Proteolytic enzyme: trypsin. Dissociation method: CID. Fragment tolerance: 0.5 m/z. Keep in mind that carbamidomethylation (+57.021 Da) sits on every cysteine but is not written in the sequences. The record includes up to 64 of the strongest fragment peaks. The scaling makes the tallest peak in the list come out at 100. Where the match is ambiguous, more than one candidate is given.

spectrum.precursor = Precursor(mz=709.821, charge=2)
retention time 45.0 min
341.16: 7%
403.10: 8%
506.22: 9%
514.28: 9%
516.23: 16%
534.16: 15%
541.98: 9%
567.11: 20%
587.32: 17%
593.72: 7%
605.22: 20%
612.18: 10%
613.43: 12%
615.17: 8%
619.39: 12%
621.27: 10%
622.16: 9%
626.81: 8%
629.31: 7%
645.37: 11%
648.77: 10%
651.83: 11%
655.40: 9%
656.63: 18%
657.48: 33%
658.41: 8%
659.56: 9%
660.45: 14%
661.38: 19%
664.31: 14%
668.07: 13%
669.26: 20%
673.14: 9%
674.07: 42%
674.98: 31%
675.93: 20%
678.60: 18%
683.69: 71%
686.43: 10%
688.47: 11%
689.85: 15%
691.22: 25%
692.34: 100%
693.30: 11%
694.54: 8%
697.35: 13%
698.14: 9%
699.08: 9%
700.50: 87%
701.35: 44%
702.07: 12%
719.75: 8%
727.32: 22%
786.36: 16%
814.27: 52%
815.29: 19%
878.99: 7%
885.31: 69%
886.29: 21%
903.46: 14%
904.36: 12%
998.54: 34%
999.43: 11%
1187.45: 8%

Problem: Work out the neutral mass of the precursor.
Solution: The calculation (m/z − 1.00728) × 2 returns 1417.627 Da.

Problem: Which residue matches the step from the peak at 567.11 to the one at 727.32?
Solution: It works out to 160.21, which fits cysteine (C) with carbamidomethylation (residue mass 160.03).

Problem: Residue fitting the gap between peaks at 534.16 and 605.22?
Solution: Gap of 71.06 observed, consistent with residue mass 71.04 for alanine (A).

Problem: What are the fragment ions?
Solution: y5 = 567.11, y6 +C = 727.32, y7 +S = 814.27, y8 +A = 885.31, y9 +L = 998.54, b5 = 534.16, b6 +A = 605.22, b7 +S = 692.34, b11 = 1187.45, b4-H2O = 403.10, b5-H2O = 516.23, b6-H2O = 587.32, a5 = 506.22, precursor-H2O++ = 700.50, b7 isotope = 693.30, y7 isotope = 815.29, y8 isotope = 886.29, y9 isotope = 999.43

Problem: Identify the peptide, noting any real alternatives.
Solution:
#1 YGSILASCGYDGR	99%

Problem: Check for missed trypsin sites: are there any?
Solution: Zero.

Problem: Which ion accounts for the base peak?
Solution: The peak at m/z 692.34 is the ion b7, which here means the first 7 residues (YGSILAS), charge 1+.